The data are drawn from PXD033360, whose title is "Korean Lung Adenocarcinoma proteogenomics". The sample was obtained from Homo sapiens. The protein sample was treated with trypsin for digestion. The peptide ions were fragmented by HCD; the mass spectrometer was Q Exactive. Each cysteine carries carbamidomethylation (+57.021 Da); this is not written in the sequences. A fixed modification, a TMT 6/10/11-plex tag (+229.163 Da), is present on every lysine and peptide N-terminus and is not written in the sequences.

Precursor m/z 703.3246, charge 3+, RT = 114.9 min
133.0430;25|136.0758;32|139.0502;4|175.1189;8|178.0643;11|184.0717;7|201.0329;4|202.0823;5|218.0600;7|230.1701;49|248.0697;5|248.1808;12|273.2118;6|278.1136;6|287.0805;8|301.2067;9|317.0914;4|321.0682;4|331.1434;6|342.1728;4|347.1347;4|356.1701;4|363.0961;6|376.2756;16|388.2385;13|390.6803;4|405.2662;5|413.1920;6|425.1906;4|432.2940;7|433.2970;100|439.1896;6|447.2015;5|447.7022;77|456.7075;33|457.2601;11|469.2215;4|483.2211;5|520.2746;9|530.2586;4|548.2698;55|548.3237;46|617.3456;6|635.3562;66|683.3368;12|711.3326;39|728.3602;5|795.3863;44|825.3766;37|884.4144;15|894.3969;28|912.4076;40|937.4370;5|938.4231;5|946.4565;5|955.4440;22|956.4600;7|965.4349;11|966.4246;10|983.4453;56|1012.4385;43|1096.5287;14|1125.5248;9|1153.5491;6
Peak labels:
y1: 376.2756
y2: 433.2970
y3: 548.3237
y4: 635.3562
y5: 795.3863
y7: 1012.4385
y8: 1125.5248
b1: 301.2067
b2: 388.2385
b3: 548.2698
b4: 711.3326
b5: 825.3766
b6: 912.4076
b7: 983.4453
b8: 1096.5287
b9: 1153.5491
y4-H2O: 617.3456
b3-H2O: 530.2586
b6-H2O: 894.3969
b7-H2O: 965.4349
b7-NH3: 966.4246
a1: 273.2118
a3: 520.2746
a4: 683.3368
a6: 884.4144
a7: 955.4440
internal NS-H2O: 184.0717
internal NS: 202.0823
internal GC: 218.0600
internal SC: 248.0697
internal YN: 278.1136
internal CC: 321.0682
internal LGC: 331.1434
internal CSD: 363.0961
immonium C(cam): 133.0430
immonium Y: 136.0758
cleaved tag: 230.1701
Candidate: ASCYNSALGCCSDGK (0.99)
Modifications: only the fixed ones
Formula: C79[13C]8H140N22[15N]2O30S3
Precursor error: -0.9 ppm
Intensity explained: 77%
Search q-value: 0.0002
From protein: Agrin (AGRN, O00468)
Protein's organism: Homo sapiens
Neutral mass: 2106.952 Da
Stretches of unproven order: none